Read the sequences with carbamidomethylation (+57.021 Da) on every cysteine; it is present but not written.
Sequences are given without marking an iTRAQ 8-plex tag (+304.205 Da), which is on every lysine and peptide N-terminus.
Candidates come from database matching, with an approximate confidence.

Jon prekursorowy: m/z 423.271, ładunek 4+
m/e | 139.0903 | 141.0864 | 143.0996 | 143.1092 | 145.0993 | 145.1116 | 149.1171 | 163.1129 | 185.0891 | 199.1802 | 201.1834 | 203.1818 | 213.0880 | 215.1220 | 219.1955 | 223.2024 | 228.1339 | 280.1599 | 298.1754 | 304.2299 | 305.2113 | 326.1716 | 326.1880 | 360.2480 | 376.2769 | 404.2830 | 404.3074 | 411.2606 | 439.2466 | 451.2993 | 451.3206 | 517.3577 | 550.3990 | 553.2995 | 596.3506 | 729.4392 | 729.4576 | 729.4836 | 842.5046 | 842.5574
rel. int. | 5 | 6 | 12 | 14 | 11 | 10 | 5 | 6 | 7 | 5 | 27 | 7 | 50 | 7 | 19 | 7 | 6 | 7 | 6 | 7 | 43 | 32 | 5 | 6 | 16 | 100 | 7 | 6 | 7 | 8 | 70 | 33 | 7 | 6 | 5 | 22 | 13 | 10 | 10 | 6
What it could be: {"VIPDLLNAVK": "90%"}
Modified residues: only the fixed ones
Chemical formula: C64[13C]14H136N18[15N]2O20
Monoisotopic mass: 1689.0650 Da
Share of listed intensity explained: 48%
Protein match: Indoleamine 2,3-dioxygenase 1 (IDO1, A0ABI7ZWV3)
Protein positions: 184-193
Organism: Felis catus
Stretches of unproven order: P3-D4, L5-V9
Peak annotations:
- 451.32: y1+ +K
- 404.28: b1+ +V
- 517.36: b2+ +I
- 729.44: b4+ +PD
- 326.17: internal IPD
- 553.30: internal PDLLN
- 305.21: intact tag

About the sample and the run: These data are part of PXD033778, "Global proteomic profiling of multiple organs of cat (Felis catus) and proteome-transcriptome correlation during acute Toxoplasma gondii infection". The sample originates from Felis catus. Conditions of this sample: time: 7 days post-infection. Peptides were produced with trypsin as the protease. Data were collected on TripleTOF 5600.